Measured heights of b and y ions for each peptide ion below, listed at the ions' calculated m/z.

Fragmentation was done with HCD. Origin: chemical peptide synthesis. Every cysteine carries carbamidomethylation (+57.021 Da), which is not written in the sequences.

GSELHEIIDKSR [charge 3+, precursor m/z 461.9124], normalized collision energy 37
145.061	178	b2
175.119	293	y1
195.627	47	y3++
253.140	59	y4++
262.151	313	y2
274.103	51	b3
309.682	59	y5++
366.224	23	y6++
387.187	14	b4
390.246	999	y3
430.745	40	y7++
440.232	8	b8++
499.275	584	y8++
505.273	952	y4
524.246	88	b5
555.817	99	y9++
605.309	18	b11++
618.357	545	y5
620.338	44	y10++
653.289	256	b6
663.854	9	y11++
731.441	588	y6
766.373	96	b7
860.484	662	y7
997.543	59	y8

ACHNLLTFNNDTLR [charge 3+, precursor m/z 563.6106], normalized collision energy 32
175.119	225	y1
232.075	36	b2
288.203	68	y2
298.634	43	b5++
355.176	20	b6++
369.134	55	b3
389.251	224	y3
405.700	47	b7++
483.177	196	b4
490.743	69	y8++
504.278	235	y4
596.261	465	b5
618.321	404	y5
709.345	178	b6
729.378	49	y12++
732.363	598	y6
810.393	98	b7
879.432	999	y7
957.461	31	b8
980.480	361	y8

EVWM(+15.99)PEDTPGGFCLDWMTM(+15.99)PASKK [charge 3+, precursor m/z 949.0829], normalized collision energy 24
147.113	17	y1
229.118	25	b2
415.198	159	b3
530.330	106	y5
548.270	36	y9++
562.233	176	b4
909.453	28	y8
921.423	171	y16++
971.947	67	y17++
1029.460	50	y18++
1093.981	15	y19++
1095.533	35	y9
1142.508	999	y20++
1210.559	25	y10
1216.026	84	y21++
1309.065	24	y22++
1323.644	18	y11

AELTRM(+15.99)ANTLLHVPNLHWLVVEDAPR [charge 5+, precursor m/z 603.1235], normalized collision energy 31
175.119	265	y1
201.087	873	b2
272.172	487	y2
294.143	40	y5++
314.171	65	b3
343.209	999	y3
343.677	47	y6++
452.221	36	b8++
458.236	761	y4
502.745	42	b9++
571.320	60	b5
587.278	844	y5
594.653	104	y15+++
597.658	43	b16+++
611.322	123	y10++
615.829	36	b11++
632.348	81	y16+++
643.344	300	b17+++
667.864	47	y11++
670.042	39	y17+++
684.359	244	b12++
686.347	870	y6
705.370	258	b18+++
718.355	93	b6
724.886	57	y12++
733.893	204	b13++
743.065	227	b19+++
765.418	104	y20+++
773.412	816	y13++
776.088	117	b20+++
782.419	80	b14++
785.415	834	y7
814.430	44	y21+++
822.946	173	y14++
839.441	77	b15++
890.467	67	b23+++
891.476	127	y15++
895.983	210	b16++
898.499	587	y8
948.018	70	y16++
964.512	252	b17++
1084.579	290	y9
1221.637	41	y10
1230.651	44	b11
1545.817	69	y13

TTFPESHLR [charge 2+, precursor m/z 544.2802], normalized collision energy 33
175.119	37	y1
203.103	133	b2
288.203	24	y2
369.698	433	y6++
425.262	21	y3
443.233	176	y7++
512.294	155	y4
641.337	142	y5
738.389	999	y6
885.458	246	y7
986.505	12	y8

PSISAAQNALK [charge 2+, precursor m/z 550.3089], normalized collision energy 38
147.113	192	y1
185.092	999	b2
260.197	124	y2
298.176	89	b3
331.234	134	y3
358.208	9	y7++
445.277	230	y4
573.336	103	y5
644.373	236	y6
655.341	44	b7
715.410	188	y7
769.384	34	b8
802.442	580	y8
840.421	29	b9
915.526	199	y9
1002.558	301	y10

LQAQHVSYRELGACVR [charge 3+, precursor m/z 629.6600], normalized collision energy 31
175.119	65	y1
242.150	225	b2
274.187	8	y2
313.187	64	b3
434.218	11	y3
441.246	11	b4
480.756	16	y8++
505.255	8	y4
542.288	7	b9++
562.277	80	y5
562.287	80	y9++
578.305	26	b5
605.803	247	y10++
606.810	23	b10++
655.338	284	y11++
663.352	6	b11++
675.361	34	y6
677.373	16	b6
723.867	443	y12++
727.381	8	b13++
787.896	243	y13++
804.403	27	y7
807.396	11	b14++
823.415	999	y14++
856.930	3	b15++
887.444	104	y15++
1212.612	3	b10

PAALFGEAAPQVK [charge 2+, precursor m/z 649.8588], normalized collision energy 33
147.113	113	y1
169.097	492	b2
240.134	999	b3
246.181	75	y2
353.218	316	b4
374.240	25	y3
471.293	779	y4
473.753	17	y9++
500.287	63	b5
542.330	143	y5
557.308	18	b6
613.367	141	y6
686.351	58	b7
742.409	60	y7
757.388	62	b8
799.431	473	y8
828.425	78	b9
946.499	511	y9
1053.536	24	b11
1059.583	139	y10
1130.620	165	y11
1201.658	82	y12

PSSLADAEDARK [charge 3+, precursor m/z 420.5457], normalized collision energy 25
147.113	80	y1
185.092	148	b2
187.629	56	y3++
245.143	89	y4++
272.124	45	b3
309.664	80	y5++
345.182	421	y6++
374.251	186	y3
385.208	133	b4
402.696	97	y7++
438.215	186	y8++
456.245	99	b5
489.278	417	y4
494.757	167	y9++
538.273	587	y10++
557.262	26	b11++
571.272	397	b6
581.789	999	y11++
618.321	278	y5
642.309	90	b7
689.358	150	y6
804.385	197	y7
875.422	177	y8
988.506	31	y9

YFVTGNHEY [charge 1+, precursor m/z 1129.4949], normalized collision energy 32
311.139	479	b2
448.183	999	y3
562.226	216	y4
619.247	348	y5
682.320	81	b6
720.295	638	y6
819.363	879	y7
819.378	879	b7
948.421	559	b8
966.432	184	y8

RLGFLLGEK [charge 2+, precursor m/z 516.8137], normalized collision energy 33
147.113	999	y1
270.192	27	b2
276.155	205	y2
294.187	36	b5++
327.214	37	b3
333.177	736	y3
350.729	42	b6++
379.240	33	b7++
443.761	12	b8++
446.261	239	y4
474.282	334	b4
587.366	886	b5
700.450	493	b6
706.413	11	y6
757.472	695	b7
763.435	59	y7
876.519	44	y8
886.515	608	b8

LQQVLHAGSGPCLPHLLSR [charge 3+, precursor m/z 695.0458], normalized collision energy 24
175.119	107	y1
242.150	417	b2
262.151	80	y2
313.193	30	y5++
361.719	491	y6++
370.208	190	b3
375.235	72	y3
418.261	21	y7++
469.277	148	b4
488.319	87	y4
496.270	24	b10++
544.796	30	b11++
546.803	156	y9++
575.313	149	y10++
618.830	33	y11++
624.811	235	b12++
625.378	61	y5
647.340	232	y12++
681.353	156	b13++
682.859	422	y13++
719.420	168	b6
722.431	999	y6
729.880	32	b14++
751.388	585	y14++
790.457	132	b7
798.409	60	b15++
807.930	360	y15++
835.515	66	y7
847.478	72	b8
854.951	97	b16++
857.464	264	y16++
911.493	29	b17++
921.494	527	y17++
955.009	22	b18++
985.523	30	y18++
991.532	84	b10
1092.598	45	y9
1248.615	57	b12
1361.699	136	b13
1364.710	30	y13

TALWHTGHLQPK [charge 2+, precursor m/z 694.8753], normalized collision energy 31
147.113	99	y1
173.092	272	b2
244.166	999	y2
286.176	219	b3
372.224	58	y3
452.725	90	b8++
459.251	224	y8++
472.255	90	b4
485.308	52	y4
509.267	48	b9++
552.291	223	y9++
573.296	114	b10++
608.833	164	y10++
609.314	130	b5
622.367	50	y5
644.352	75	y11++
679.389	170	y6
710.362	95	b6
767.383	35	b7
780.436	359	y7
904.442	156	b8
917.495	543	y8
1017.526	171	b9
1103.574	179	y9
1145.585	450	b10
1216.659	55	y10